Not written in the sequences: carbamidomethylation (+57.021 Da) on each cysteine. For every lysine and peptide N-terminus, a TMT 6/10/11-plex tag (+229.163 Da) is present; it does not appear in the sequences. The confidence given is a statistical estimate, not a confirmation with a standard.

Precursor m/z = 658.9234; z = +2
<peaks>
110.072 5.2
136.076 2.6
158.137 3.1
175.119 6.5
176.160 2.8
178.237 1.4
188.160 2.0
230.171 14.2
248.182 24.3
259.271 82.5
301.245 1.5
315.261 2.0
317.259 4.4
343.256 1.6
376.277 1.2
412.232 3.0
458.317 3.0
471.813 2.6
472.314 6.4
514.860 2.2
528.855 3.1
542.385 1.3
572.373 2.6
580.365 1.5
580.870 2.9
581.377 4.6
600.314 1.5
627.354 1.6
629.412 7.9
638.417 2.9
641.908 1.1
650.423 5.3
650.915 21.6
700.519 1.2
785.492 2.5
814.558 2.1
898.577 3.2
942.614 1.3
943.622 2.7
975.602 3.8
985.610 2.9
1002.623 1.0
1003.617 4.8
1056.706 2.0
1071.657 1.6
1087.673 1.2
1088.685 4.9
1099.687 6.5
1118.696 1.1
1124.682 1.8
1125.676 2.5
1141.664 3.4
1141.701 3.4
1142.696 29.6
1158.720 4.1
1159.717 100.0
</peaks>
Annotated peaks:
- 175.12: y1+
- 343.26: b1+
- 700.52: b2+
- 814.56: b3+
- 942.61: b4+
- 471.81: b4++
- 600.31: y5-NH3+
- 315.26: a1+
- 230.17: intact tag
Peptide: IKNQLSR (90%)
Calculated monoisotopic mass: 1315.8342 Da
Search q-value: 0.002
Precursor neutral mass: 1315.832 Da
Order taken from the database: L5-S6

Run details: This one is from Bacillus subtilis PY79. The sample: strain: PY79; material: mature spores; extract: high pH reversed-phase peptide fraction; fraction: 8. enzyme=trypsin. Instrument for these spectra: Orbitrap Fusion.